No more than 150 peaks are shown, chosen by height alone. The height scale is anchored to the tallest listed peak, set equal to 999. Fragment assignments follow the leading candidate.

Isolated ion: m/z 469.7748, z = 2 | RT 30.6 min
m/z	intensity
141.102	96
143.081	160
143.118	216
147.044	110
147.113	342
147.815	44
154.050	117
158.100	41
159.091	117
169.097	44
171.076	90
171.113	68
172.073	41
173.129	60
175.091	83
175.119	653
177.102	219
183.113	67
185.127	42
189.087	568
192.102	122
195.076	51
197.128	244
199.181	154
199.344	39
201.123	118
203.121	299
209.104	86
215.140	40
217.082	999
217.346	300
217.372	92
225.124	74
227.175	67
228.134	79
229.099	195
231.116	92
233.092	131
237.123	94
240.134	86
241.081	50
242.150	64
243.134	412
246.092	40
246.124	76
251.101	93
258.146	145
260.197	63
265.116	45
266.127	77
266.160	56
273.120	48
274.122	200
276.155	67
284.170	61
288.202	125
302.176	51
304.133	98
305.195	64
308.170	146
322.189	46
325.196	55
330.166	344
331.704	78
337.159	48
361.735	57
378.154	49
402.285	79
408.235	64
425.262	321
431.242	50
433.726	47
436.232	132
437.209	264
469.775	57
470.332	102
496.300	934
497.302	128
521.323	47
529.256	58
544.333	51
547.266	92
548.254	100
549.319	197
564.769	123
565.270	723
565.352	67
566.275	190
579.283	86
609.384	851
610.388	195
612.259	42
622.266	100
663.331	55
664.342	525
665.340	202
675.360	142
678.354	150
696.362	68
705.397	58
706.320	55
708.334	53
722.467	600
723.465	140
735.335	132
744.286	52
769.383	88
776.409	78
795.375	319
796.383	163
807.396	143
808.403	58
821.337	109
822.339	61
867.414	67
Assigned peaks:
175.12  y1 +R
288.20  y2 +L
425.26  y3 +H
496.30  y4 +A
609.38  y5 +L
305.20  y5^2+
722.47  y6 +L
361.74  y6^2+
217.08  b2 +SE
330.17  b3 +L
408.24  y3-NH3
189.09  a2
469.78  precursor^2+
322.19  int(LAH)
497.30  y4 M+1
610.39  y5 M+1
723.47  y6 M+1
Top candidate: SELLAHLR
Probability: 99%
Mods: none
Mass error: +0.6 ppm
Share of listed intensity explained: 35%
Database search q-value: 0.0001
Measured neutral mass: 937.535 Da
Stretches of unproven order: S1-E2

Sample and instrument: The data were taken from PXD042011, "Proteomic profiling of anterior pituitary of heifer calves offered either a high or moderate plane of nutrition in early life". The specimen is from Bos taurus. Experimental condition: material: anterior pituitary; treatment: high plane of nutrition; time: 21 weeks of age. Peptides were generated by digestion with trypsin. Acquired on Q Exactive HF with HCD.